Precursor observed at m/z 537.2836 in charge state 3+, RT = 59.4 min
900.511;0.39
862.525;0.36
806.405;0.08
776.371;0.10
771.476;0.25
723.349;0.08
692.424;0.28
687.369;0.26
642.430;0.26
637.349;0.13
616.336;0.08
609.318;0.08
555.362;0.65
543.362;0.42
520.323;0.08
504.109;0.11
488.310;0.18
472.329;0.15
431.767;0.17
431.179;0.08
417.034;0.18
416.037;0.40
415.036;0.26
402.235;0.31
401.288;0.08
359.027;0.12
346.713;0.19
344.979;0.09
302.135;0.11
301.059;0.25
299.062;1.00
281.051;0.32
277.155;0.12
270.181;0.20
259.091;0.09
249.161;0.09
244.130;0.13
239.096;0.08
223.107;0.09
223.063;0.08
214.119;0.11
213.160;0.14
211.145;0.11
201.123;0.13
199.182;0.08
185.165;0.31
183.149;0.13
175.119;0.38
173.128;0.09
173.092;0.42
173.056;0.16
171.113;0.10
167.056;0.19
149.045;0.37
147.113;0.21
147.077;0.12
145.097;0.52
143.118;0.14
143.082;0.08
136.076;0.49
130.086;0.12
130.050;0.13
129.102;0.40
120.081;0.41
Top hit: GHFGPLNTVAVDPTGK (90%)
Mods: none | Molecular formula: C72H112N20O22 | Precursor error: +1.8 ppm | Share of listed intensity explained: 15% | Neutral mass: 1608.829 Da
Assignments: 120.081 (imm F); 129.102 (y1-H2O); 130.086 (y1-NH3); 147.113 (y1); 402.235 (y4); 609.318 (b6); 616.336 (y6); 687.369 (y7); 723.349 (b7); 806.405 (b8-H2O)

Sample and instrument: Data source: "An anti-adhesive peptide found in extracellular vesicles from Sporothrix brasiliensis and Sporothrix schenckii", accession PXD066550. Sample origin: Sporothrix sp. EVs lyophilized, bead-lysed in 8 M urea, reduced (DTT), alkylated (iodoacetamide), trypsin-digested, stage-tip desalted; nanoLC C18 90-min gradient on Orbitrap Exploris 480, DDA with HCD. Protease for the digest: trypsin. Run on Orbitrap Exploris 480, fragmented with HCD.